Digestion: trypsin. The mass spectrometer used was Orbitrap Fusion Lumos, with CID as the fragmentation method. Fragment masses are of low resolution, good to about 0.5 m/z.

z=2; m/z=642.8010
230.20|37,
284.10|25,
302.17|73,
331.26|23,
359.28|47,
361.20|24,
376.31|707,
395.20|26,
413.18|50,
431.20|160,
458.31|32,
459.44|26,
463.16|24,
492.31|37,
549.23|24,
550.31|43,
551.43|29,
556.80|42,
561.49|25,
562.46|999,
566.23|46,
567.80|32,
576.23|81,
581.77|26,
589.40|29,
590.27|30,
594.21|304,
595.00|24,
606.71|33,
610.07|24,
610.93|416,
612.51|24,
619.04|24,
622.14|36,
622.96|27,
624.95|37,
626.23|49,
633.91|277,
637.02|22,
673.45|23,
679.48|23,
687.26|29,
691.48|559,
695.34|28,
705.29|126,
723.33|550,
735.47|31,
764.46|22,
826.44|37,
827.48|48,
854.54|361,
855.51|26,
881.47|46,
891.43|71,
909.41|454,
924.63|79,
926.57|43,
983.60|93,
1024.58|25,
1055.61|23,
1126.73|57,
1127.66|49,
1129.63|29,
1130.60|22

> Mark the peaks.
284.10 b(3)-18, 302.17 b(3), 359.28 y(1)-17, 376.31 y(1), 413.18 b(4)-18, 431.20 b(4), 492.31 y(5)^2, 562.46 y(2), 576.23 b(5)-18, 594.21 b(5), 633.91 precursor-18^2, 673.45 y(3)-18, 691.48 y(3), 695.34 a(6), 705.29 b(6)-18, 723.33 b(6), 854.54 y(4), 855.51 y(4)+i, 891.43 b(7)-18, 909.41 b(7), 983.60 y(5)

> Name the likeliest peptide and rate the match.
- DGEEYEWK(+229.16) (very high)

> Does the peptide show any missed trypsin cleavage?
It has none.